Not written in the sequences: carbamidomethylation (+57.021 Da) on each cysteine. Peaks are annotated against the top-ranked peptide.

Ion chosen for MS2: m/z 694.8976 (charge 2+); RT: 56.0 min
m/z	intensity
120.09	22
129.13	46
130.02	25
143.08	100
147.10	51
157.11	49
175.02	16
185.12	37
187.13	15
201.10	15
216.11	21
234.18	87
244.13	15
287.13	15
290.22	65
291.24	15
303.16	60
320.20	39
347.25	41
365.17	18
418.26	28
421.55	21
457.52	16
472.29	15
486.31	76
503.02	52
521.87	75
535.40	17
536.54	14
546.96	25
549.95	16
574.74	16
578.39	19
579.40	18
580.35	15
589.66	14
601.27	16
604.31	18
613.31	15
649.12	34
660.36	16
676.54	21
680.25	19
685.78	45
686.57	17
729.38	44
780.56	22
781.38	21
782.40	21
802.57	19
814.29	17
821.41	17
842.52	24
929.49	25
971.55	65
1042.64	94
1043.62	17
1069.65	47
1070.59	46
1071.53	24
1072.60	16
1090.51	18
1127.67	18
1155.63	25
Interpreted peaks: 147.10 y1; 234.18 y2; 347.25 y3; 418.26 y4; 660.36 y6; 1069.65 y10; 535.40 y10^2; 320.20 b2; 601.27 b5; 729.38 b6; 842.52 b7; 971.55 b8; 486.31 b8^2; 1042.64 b9; 521.87 b9^2; 1155.63 b10; 578.39 b10^2; 129.13 y1-H2O; 216.11 y2-H2O; 303.16 b2-NH3; 1127.67 a10; 685.78 prec-H2O^2; 1043.62 b9 M+1
Putative IDs:
1. YRPLAQIEAISK [very strong]
Chemical formula: C63H105N17O18; Monoisotopic mass: 1387.7823 Da; Mass error: -1.2 ppm; Matched intensity: 49%; Backbone bonds with an ion: 8 of 11; Measured neutral mass: 1387.781 Da; Order taken from the database: Y1-R2, P3-A5

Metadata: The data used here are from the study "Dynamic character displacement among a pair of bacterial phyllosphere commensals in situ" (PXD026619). Species in the dataset: Rhizobium sp. Leaf68 and Sphingomonas sp. Leaf257. The proteins had been digested by trypsin. Instrument: Orbitrap Fusion (fragmentation by HCD). Fragments were measured at unit resolution, so match them within 0.5 m/z.